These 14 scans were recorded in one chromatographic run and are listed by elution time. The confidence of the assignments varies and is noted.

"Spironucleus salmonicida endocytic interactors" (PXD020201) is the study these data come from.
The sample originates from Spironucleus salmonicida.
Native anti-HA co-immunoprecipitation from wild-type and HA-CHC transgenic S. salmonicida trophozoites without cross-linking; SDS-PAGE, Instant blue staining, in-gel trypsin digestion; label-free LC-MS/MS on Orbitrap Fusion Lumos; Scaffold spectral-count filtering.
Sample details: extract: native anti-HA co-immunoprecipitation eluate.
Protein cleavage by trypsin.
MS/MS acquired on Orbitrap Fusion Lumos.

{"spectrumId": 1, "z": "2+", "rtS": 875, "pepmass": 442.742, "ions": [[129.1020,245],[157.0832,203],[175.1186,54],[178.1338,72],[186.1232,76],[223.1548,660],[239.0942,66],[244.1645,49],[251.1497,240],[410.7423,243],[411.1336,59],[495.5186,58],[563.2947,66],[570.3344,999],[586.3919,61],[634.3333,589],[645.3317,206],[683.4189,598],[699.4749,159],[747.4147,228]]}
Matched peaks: 175.1186 y1 +R, 563.2947 y4 +QM(ox)L, 634.3333 y5 +A, 747.4147 y6 +I, 251.1497 b2 +HI, 570.3344 y5-CH4SO, 683.4189 y6-CH4SO, 223.1548 a2, 410.7423 prec-CH4SO²⁺
Assignment: HIAQM(ox)LR
How sure: 0.90
Next best: none
Formula: C37H65N13O10S; Explained intensity: 75%; Cleavages seen: 4 of 6; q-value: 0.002; Species: Spironucleus salmonicida; Observed mass: 883.469 Da; Residues whose order the peaks leave open: Q4-L6

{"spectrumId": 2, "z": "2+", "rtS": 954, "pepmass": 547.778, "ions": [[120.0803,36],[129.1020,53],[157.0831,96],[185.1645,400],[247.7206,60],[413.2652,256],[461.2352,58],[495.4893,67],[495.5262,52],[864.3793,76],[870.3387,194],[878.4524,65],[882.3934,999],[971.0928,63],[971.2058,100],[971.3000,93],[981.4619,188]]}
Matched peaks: 461.2352 y4, 882.3934 y8, 981.4619 y9 +V, 129.1020 y1-H2O, 864.3793 y8-H2O, 185.1645 a2
Assignment: IVGSNYANEK
How sure: 0.90
Next best: none
Formula: C47H75N13O17; Explained intensity: 62%; Cleavages seen: 3 of 9; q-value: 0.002; Species: Spironucleus salmonicida; Observed mass: 1093.541 Da; Residues whose order the peaks leave open: G3-Y6, A7-K10

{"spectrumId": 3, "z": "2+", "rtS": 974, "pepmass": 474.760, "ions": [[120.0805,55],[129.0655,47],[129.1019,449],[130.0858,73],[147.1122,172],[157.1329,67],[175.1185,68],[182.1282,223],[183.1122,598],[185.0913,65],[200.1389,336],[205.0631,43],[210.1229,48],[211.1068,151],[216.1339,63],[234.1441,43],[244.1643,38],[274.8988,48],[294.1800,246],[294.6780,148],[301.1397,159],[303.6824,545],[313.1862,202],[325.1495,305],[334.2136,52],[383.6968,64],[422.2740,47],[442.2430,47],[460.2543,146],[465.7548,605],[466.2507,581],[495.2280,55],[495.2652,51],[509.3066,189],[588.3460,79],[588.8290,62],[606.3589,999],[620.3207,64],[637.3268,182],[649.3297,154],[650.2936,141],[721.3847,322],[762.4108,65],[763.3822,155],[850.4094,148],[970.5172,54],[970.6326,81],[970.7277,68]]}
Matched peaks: 147.1122 y1 +K, 294.1800 y2 +F, 422.2740 y3 +K, 509.3066 y4 +S, 606.3589 y5 +P, 303.6824 y5²⁺, 721.3847 y6 +D, 129.1019 y1-H2O, 130.0858 y1-NH3, 588.3460 y5-H2O, 294.6780 y5-H2O²⁺, 210.1229 b2-H2O, 211.1068 b2-NH3, 325.1495 b3-H2O, 637.3268 b6-H2O, 200.1389 a2, 465.7548 prec-H2O²⁺, 466.2507 prec-NH3²⁺, 185.0913 internal PS, 216.1339 internal SK, 313.1862 internal PSK, 460.2543 internal PSKF, 120.0805 immonium F
Assignment: LNDPSKFK
How sure: 0.98
Next best: none
Formula: C43H69N11O13; Explained intensity: 70%; Cleavages seen: 6 of 7; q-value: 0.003; Species: Spironucleus salmonicida; Observed mass: 947.505 Da; Residues whose order the peaks leave open: L1-N2

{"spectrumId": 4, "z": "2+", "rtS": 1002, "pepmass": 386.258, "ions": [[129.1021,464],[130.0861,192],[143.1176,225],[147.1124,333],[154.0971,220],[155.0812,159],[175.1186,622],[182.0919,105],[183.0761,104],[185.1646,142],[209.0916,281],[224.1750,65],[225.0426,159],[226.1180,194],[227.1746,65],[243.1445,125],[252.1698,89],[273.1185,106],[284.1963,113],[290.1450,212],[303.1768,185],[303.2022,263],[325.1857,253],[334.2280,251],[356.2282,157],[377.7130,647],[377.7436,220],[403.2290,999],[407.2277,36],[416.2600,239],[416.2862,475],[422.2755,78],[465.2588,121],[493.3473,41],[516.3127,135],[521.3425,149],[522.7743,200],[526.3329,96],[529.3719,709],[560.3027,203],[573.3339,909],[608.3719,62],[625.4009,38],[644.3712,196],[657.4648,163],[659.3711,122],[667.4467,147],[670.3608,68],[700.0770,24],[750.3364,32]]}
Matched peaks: 147.1124 y1 +K, 303.2022 y3 +GV, 416.2862 y4 +L, 529.3719 y5 +I, 657.4648 y6 +K, 243.1445 b2 +NK, 356.2282 b3 +I, 526.3329 b5 +LG, 625.4009 b6 +V, 129.1021 y1-H2O, 130.0861 y1-NH3, 226.1180 b2-NH3, 608.3719 b6-NH3, 377.7436 prec-NH3²⁺, 284.1963 internal ILG
Assignment: NKILGVK
How sure: 0.95
Next best: none
Formula: C35H66N10O9; Explained intensity: 32%; Cleavages seen: 6 of 6; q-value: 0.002; Observed mass: 770.501 Da; Residues whose order the peaks leave open: none

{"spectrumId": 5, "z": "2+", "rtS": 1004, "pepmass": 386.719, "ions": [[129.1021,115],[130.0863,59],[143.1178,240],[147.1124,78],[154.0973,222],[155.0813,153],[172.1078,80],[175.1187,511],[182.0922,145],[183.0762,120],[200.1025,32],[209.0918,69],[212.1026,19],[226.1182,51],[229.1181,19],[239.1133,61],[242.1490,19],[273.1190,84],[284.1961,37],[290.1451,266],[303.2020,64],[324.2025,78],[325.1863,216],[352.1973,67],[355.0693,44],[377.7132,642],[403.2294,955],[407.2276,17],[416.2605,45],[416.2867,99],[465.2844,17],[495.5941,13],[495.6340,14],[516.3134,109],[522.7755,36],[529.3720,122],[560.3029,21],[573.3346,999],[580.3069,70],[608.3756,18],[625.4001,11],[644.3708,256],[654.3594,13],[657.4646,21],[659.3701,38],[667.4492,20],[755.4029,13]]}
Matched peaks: 175.1187 y1 +R, 290.1451 y2 +D, 403.2294 y3 +I, 516.3134 y4 +I, 573.3346 y5 +G, 644.3708 y6 +A, 200.1025 b2 +QA, 273.1190 y2-NH3, 182.0922 b2-H2O, 183.0762 b2-NH3, 239.1133 b3-H2O, 352.1973 b4-H2O, 465.2844 b5-H2O, 580.3069 b6-H2O, 172.1078 a2, 377.7132 prec-H2O²⁺, 229.1181 internal ID, 242.1490 internal AGI, 284.1961 internal GII
Assignment: QAGIIDR
How sure: 0.98
Next best: none
Formula: C32H57N11O11; Explained intensity: 70%; Cleavages seen: 6 of 6; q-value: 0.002; Species: Spironucleus salmonicida; Observed mass: 771.423 Da; Residues whose order the peaks leave open: none

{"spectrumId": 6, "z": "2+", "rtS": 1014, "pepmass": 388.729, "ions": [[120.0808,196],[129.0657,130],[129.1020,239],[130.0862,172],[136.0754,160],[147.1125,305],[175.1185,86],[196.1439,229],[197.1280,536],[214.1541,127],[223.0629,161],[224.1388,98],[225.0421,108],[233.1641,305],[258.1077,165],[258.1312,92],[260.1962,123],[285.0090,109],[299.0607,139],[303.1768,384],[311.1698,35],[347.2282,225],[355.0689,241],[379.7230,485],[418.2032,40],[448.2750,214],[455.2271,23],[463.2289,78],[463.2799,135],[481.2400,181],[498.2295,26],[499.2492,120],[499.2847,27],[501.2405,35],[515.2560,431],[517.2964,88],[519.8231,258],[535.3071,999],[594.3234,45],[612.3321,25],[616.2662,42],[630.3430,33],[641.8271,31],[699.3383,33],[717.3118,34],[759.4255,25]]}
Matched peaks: 147.1125 y1 +K, 260.1962 y2 +L, 347.2282 y3 +S, 448.2750 y4 +T, 535.3071 y5 +S, 630.3430 b6, 129.1020 y1-H2O, 130.0862 y1-NH3, 517.2964 y5-H2O, 224.1388 b2-H2O, 311.1698 b3-H2O, 499.2492 b5-H2O, 612.3321 b6-H2O, 214.1541 a2, 379.7230 prec-H2O²⁺
Assignment: QISTSLK
How sure: 0.95
Next best: none
Formula: C33H61N9O12; Explained intensity: 42%; Cleavages seen: 5 of 6; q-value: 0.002; Species: Spironucleus salmonicida; Observed mass: 775.443 Da; Residues whose order the peaks leave open: Q1-I2

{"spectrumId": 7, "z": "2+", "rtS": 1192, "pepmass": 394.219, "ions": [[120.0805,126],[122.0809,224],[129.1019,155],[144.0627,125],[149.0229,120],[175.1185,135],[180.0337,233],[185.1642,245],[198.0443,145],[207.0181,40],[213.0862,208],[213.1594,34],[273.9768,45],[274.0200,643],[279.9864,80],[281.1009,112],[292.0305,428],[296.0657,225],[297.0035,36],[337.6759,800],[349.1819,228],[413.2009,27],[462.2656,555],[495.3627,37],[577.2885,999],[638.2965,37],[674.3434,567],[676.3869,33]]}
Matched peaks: 175.1185 y1 +R, 349.1819 y3 +SS, 462.2656 y4 +L, 577.2885 y5 +D, 674.3434 y6 +P, 337.6759 y6²⁺, 213.0862 internal PD, 413.2009 internal PDLS
Assignment: LPDLSSR
How sure: 0.95
Next best: none
Formula: C33H58N10O12; Explained intensity: 53%; Cleavages seen: 5 of 6; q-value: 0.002; Species: Spironucleus salmonicida; Observed mass: 786.423 Da; Residues whose order the peaks leave open: none

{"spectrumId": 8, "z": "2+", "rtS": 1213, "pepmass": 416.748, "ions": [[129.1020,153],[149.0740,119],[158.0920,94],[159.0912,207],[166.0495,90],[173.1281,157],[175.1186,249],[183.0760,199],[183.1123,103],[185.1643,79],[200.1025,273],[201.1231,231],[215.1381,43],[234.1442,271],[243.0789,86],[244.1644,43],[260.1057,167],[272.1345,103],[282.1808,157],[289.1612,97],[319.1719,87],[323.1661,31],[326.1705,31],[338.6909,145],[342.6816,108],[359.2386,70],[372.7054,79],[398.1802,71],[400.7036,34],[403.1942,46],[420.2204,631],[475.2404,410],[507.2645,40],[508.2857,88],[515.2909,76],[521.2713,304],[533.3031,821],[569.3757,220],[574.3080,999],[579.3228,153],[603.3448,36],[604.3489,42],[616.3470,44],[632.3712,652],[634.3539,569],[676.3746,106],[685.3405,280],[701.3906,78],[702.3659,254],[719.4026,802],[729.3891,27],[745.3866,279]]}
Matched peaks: 175.1186 y1 +R, 319.1719 y3 +SG, 420.2204 y4 +T, 533.3031 y5 +L, 632.3712 y6 +V, 719.4026 y7 +S, 201.1231 b2 +IS, 158.0920 y1-NH3, 403.1942 y4-NH3, 515.2909 y5-H2O, 701.3906 y7-H2O, 183.1123 b2-H2O, 282.1808 b3-H2O, 173.1281 a2, 215.1381 internal LT
Assignment: ISVLTSGR
How sure: 0.99
Next best: none
Formula: C35H65N11O12; Explained intensity: 40%; Cleavages seen: 6 of 7; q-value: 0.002; Observed mass: 831.481 Da; Residues whose order the peaks leave open: S6-G7

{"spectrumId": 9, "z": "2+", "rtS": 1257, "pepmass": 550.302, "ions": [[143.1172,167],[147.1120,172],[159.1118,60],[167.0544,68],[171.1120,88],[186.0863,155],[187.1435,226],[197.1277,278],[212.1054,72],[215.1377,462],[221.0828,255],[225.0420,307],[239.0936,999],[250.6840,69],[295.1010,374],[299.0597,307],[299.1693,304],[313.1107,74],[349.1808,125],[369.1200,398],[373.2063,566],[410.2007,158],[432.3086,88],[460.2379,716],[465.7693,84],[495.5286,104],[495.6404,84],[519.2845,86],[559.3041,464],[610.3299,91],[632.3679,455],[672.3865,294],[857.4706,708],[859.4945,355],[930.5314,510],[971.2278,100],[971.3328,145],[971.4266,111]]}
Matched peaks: 147.1120 y1 +K, 373.2063 y3 +PE, 460.2379 y4 +S, 559.3041 y5 +V, 672.3865 y6 +I, 857.4706 y8 +GQ, 410.2007 b4-H2O, 215.1377 a2, 299.1693 internal IGQ
Assignment: EIGQIVSPEK
How sure: 0.98
Next best: none
Formula: C48H82N12O17; Explained intensity: 38%; Cleavages seen: 6 of 9; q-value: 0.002; Species: Spironucleus salmonicida; Observed mass: 1098.589 Da; Residues whose order the peaks leave open: E1-I2, G3-Q4, P8-E9
Likely also present: AVANLLDRTK/2 at m/z 550.82, with 171.1120 b2, 519.2845 y4, 632.3679 y5, 859.4945 y7, 930.5314 y8

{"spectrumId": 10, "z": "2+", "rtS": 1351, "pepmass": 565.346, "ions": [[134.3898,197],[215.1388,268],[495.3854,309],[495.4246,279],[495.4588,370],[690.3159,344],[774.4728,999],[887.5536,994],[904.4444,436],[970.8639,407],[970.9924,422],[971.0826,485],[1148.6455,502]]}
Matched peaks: 774.4728 y7, 887.5536 y8 +I, 215.1388 a2
Assignment: LEISKVEALK
How sure: 0.60
Next best: none
Observed mass: 1128.677 Da

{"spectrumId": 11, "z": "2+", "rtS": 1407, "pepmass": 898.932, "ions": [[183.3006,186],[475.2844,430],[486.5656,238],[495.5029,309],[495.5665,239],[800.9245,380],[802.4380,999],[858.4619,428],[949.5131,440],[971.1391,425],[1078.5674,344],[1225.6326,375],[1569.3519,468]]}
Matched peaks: 475.2844 y4, 802.4380 y7 +AQQ, 949.5131 y8 +F
Assignment: ADQGSNFQFAQQSLQK
How sure: 0.60
Next best: none
Observed mass: 1795.849 Da

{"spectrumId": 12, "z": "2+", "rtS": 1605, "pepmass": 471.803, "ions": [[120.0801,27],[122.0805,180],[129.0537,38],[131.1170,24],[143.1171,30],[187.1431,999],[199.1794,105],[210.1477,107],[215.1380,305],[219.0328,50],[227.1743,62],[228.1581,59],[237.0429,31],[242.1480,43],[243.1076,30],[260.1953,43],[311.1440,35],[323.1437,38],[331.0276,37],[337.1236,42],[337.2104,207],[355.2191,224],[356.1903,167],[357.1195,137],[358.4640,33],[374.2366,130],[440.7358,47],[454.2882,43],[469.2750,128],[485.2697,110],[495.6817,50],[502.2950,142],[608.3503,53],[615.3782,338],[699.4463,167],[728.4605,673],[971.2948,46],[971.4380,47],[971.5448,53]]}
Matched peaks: 260.1953 y2 +IK, 374.2366 y3 +N, 502.2950 y4 +Q, 615.3782 y5 +L, 728.4605 y6 +L, 215.1380 b2 +TL, 485.2697 y4-NH3, 187.1431 a2, 199.1794 internal LL-CO, 227.1743 internal LL, 242.1480 internal LQ, 243.1076 internal QN, 356.1903 internal LQN, 469.2750 internal LLQN
Assignment: TLLLQNIK
How sure: 0.90
Next best: none
Formula: C43H79N11O12; Explained intensity: 64%; Cleavages seen: 5 of 7; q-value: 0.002; Species: Spironucleus salmonicida; Observed mass: 941.591 Da; Residues whose order the peaks leave open: T1-L2, I7-K8

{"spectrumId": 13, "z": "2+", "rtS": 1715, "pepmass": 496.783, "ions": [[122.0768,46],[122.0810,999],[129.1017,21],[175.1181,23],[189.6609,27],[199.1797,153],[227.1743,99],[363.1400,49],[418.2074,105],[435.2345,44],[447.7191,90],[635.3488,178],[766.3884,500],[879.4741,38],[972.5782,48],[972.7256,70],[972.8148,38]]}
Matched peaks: 175.1181 y1 +R, 435.2345 y3 +PY, 635.3488 y5 +SL, 766.3884 y6 +M, 879.4741 y7 +I, 227.1743 b2 +LI, 418.2074 y3-NH3, 199.1797 a2
Assignment: LIMSLPYR
How sure: 0.98
Next best: none
Formula: C46H77N11O11S; Explained intensity: 45%; Cleavages seen: 5 of 7; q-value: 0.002; Species: Spironucleus salmonicida; Observed mass: 991.551 Da; Residues whose order the peaks leave open: S4-L5, P6-Y7

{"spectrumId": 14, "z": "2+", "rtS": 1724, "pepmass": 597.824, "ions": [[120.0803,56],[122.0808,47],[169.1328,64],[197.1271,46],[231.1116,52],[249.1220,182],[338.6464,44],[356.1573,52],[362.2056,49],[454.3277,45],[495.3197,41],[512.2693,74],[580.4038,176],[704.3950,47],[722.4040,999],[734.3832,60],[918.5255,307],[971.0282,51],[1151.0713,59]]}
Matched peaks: 512.2693 y4, 722.4040 y6 +PL, 918.5255 y8 +PV, 704.3950 y6-H2O, 356.1573 b3-H2O, 249.1220 a2, 169.1328 internal PV-CO, 197.1271 internal PV, 120.0803 immonium F
Assignment: EFPVPLTYTK
How sure: 0.80
Next best: none
Observed mass: 1193.633 Da